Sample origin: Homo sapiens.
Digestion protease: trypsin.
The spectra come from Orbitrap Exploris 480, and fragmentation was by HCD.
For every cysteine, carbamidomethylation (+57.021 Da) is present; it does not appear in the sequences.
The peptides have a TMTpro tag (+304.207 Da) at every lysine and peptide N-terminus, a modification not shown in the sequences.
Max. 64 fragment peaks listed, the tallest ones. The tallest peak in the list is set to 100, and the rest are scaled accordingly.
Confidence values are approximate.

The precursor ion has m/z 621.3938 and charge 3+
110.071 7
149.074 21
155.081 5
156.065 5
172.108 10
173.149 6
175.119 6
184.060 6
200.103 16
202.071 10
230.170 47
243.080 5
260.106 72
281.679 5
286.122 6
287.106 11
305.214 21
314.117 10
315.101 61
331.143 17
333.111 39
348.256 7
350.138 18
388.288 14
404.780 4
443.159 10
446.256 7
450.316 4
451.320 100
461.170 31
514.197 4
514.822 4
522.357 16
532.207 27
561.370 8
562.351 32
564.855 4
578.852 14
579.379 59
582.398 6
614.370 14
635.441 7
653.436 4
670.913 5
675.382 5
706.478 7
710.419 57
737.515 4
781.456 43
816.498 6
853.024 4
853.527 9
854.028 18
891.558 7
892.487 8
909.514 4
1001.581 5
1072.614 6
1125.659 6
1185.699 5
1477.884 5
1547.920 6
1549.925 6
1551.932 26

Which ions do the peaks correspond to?
* 451.320 = y1
* 522.357 = y2
* 635.441 = y3
* 706.478 = y4
* 891.558 = y6
* 1125.659 = y8
* 737.515 = b1
* 404.780 = b2 2+
* 514.822 = b4 2+
* 578.852 = b5 2+
* 614.370 = b6 2+
* 670.913 = b7 2+
* 305.214 = cleaved tag

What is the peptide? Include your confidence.
KAYGQALAK
Conf.: 0.99

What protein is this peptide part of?
Transketolase (TKT, P29401), residues 319 to 327.

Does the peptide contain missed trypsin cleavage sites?
1 altogether: after K1.